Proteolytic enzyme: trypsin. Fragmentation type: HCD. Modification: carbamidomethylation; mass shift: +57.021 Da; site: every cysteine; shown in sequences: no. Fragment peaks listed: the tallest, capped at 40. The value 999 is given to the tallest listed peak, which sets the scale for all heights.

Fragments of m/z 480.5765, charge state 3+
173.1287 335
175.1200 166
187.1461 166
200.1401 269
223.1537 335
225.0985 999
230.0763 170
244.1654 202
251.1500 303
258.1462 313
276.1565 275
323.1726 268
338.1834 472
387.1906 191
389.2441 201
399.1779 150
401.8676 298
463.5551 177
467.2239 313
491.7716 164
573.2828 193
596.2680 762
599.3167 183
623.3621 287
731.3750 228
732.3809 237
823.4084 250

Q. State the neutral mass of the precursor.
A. 1438.708 Da, i.e. (m/z − 1.00728) × 3.

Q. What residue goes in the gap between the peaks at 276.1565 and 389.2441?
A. The match is leucine or isoleucine (L/I): gap 113.0876, residue mass 113.0841.

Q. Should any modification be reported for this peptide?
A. No, there is none to report.

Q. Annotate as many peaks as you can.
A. 276.1565 = y2 +EK | 389.2441 = y3 +I | 731.3750 = y6 +NNN | 225.0985 = b2 +SH | 338.1834 = b3 +I | 467.2239 = b4 +E | 596.2680 = b5 +E | 823.4084 = b7 +LN | 258.1462 = y2-H2O | 599.3167 = y5-H2O | 251.1500 = int HI

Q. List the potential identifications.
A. {"SHIEELNNNIEK": "99%"}

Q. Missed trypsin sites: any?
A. No site was missed.